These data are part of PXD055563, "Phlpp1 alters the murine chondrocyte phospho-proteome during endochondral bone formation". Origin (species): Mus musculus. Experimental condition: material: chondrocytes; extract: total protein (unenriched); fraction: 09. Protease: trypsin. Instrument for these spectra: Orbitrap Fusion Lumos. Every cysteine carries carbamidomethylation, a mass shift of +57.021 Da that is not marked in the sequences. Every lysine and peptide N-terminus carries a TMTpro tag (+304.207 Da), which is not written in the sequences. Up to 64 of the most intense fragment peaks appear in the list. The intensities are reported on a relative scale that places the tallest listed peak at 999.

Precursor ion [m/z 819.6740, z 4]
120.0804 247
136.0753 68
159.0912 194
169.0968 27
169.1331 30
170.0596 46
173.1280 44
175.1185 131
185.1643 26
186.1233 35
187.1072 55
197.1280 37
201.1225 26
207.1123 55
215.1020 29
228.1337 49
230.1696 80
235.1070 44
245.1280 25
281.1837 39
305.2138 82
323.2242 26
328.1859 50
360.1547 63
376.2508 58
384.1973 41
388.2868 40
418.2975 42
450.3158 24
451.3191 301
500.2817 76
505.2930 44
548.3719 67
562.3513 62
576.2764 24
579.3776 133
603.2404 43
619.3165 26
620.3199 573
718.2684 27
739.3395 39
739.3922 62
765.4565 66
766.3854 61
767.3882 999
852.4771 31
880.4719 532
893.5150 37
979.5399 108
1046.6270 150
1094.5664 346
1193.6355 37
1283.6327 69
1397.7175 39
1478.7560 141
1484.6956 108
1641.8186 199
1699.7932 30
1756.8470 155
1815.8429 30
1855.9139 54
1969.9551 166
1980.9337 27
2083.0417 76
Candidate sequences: {"AEDFIVDVINVDYGMEDKNPIDR": 0.99}
Molecular formula: C132[13C]14H229N31[15N]4O47S; Precursor error: -0.2 ppm; Residues the ladder does not order: G14-D17, K18-N19, P20-D22
Peak annotations:
120.0804: immonium F
136.0753: immonium Y
175.1185: y(1)
187.1072: internal VD-CO
215.1020: internal VD
228.1337: internal IN
305.2138: whole tag
328.1859: internal IVD
376.2508: b(1)
500.2817: y(4)
505.2930: b(2)
620.3199: b(3)
739.3922: a(4)
766.3854: y(17)+++
767.3882: b(4)
852.4771: a(5)
880.4719: b(5)
979.5399: b(6)
1046.6270: y(6)
1094.5664: b(7)
1193.6355: b(8)
1478.7560: y(10)
1641.8186: y(11)
1756.8470: y(12)
1855.9139: y(13)
1969.9551: y(14)
2083.0417: y(15)